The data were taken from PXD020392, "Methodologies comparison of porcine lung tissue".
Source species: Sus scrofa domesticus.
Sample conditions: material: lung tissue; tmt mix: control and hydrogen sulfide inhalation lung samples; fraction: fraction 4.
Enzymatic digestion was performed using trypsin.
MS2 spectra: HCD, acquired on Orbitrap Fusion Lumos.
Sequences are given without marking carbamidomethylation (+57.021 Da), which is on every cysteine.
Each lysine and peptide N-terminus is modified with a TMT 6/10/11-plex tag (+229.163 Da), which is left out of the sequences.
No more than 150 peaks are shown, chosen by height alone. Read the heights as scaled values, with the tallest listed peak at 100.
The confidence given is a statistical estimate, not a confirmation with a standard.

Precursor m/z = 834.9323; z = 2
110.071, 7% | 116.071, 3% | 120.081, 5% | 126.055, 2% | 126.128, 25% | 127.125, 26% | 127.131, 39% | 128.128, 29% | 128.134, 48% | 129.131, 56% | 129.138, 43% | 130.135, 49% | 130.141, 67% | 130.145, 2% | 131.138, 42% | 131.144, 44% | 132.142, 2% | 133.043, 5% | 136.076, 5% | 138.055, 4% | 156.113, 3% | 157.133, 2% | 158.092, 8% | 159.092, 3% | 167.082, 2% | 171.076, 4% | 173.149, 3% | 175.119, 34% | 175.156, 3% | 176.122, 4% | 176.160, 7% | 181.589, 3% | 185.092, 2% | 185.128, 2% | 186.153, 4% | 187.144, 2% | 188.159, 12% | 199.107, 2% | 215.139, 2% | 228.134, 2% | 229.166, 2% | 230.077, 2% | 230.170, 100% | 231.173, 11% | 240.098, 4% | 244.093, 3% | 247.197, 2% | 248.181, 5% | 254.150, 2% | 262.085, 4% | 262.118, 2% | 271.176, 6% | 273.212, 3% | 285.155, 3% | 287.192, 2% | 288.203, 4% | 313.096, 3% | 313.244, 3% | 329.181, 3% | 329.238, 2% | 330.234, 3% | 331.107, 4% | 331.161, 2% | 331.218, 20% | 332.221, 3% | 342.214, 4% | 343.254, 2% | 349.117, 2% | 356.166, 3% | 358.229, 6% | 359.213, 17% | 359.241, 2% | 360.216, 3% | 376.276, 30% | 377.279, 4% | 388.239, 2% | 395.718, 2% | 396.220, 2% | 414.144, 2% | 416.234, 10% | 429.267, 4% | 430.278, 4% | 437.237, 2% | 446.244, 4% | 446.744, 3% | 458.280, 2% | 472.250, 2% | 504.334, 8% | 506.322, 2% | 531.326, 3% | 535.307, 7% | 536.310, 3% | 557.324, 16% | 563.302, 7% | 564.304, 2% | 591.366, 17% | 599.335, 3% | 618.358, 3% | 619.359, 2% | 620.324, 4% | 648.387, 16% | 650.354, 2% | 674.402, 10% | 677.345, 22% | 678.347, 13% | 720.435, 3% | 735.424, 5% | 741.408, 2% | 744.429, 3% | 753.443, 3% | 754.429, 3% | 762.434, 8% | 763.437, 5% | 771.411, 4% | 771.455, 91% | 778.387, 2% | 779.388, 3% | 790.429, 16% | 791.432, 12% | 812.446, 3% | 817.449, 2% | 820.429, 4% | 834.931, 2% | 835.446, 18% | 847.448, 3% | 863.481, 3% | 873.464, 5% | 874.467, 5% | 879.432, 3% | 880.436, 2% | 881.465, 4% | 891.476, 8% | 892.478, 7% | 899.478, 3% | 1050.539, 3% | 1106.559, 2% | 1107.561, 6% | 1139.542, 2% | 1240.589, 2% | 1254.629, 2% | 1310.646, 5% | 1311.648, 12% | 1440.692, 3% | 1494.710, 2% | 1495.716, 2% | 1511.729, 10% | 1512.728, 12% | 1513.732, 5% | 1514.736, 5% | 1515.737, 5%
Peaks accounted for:
230.170,intact tag
130.141,reporter ion
129.131,reporter ion
130.135,reporter ion
128.134,reporter ion
131.144,reporter ion
129.138,reporter ion
131.138,reporter ion
127.131,reporter ion
175.119,y1
128.128,reporter ion
127.125,reporter ion
126.128,reporter ion
677.345,b5
331.218,a1
359.213,b1
790.429,b6
678.347,b5 isotope
791.432,b6 isotope
231.173,intact tag isotope
416.234,b2
891.476,b7
762.434,a6
158.092,y1-NH3
892.478,b7 isotope
563.302,b3
535.307,a3
271.176,y2-NH3
763.437,a6 isotope
873.464,b7-H2O
120.081,imm(F)
133.043,imm(C(cam))
874.467,b7-H2O isotope
288.203,y2
620.324,b4
331.107,int(TCS-H2O)
430.278,y4
176.122,y1 isotope
342.214,y3-NH3
618.358,y6
360.216,b1 isotope
536.310,a3 isotope
879.432,y8
329.181,int(GGLT)
863.481,a7
332.221,a1 isotope
531.326,y5
564.304,b3 isotope
1106.559,y11
834.931,prec 2+
880.436,y8 isotope
331.161,int(STAA)
359.241,y3
349.117,int(TCS)
262.118,int(GFG)
132.142,reporter ion isotope
778.387,y7
130.145,reporter ion
388.239,a2
619.359,y6 isotope
228.134,int(GGL)
Peptide call: EGFGGLTCSTAAIR
Reliability: 0.99
Chemical formula: C68[13C]4H118N19[15N]O23S
Theoretical neutral mass: 1667.8504 Da
Error: -0.2 ppm
Explained intensity: 64%
Bonds covered: 13 of 13
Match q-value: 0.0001
Precursor neutral mass: 1667.850 Da
Order taken from the database: none